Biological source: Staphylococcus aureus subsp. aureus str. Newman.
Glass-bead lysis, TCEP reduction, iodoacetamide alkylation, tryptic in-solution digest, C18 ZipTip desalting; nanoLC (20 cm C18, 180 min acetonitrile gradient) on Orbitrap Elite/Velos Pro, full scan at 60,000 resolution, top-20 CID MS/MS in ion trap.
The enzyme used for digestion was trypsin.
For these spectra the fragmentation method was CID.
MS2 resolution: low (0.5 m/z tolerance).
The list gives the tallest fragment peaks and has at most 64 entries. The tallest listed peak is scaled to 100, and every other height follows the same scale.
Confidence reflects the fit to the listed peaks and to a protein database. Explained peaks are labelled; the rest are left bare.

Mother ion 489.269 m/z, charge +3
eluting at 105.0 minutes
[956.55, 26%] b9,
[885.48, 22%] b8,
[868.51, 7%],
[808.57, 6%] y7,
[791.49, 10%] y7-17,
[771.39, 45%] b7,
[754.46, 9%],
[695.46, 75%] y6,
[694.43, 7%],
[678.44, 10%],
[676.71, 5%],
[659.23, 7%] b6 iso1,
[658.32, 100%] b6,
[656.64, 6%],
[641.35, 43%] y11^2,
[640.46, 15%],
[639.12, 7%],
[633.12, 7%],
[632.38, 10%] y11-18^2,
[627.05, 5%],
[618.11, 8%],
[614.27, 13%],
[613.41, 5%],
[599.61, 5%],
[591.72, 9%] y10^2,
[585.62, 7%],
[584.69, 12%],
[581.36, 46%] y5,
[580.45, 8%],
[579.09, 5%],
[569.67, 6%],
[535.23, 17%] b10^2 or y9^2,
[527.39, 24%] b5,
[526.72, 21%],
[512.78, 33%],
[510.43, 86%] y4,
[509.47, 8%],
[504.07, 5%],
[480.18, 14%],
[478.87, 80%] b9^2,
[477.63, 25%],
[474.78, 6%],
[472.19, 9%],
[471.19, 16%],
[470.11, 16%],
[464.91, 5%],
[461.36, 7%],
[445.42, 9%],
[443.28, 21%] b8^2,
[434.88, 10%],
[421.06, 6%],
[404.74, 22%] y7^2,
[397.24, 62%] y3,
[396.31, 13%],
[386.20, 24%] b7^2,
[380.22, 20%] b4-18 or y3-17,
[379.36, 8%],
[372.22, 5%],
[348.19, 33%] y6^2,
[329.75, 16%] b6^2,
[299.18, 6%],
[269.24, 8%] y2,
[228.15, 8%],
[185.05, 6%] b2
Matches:
1) LAVNEMLNAIQNK(+8)	99%
Modified residues: a heavy SILAC label on K13
Elemental formula: C56[13C]6H108N16[15N]2O20S
Calculated mass: 1464.7850 Da
Matched intensity: 69%
Bonds covered: 9 of 12
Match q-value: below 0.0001
Protein: Protein/nucleic acid deglycase HchA (hchA, A6QEK3)
Protein positions: 280-292
Neutral mass: 1464.785 Da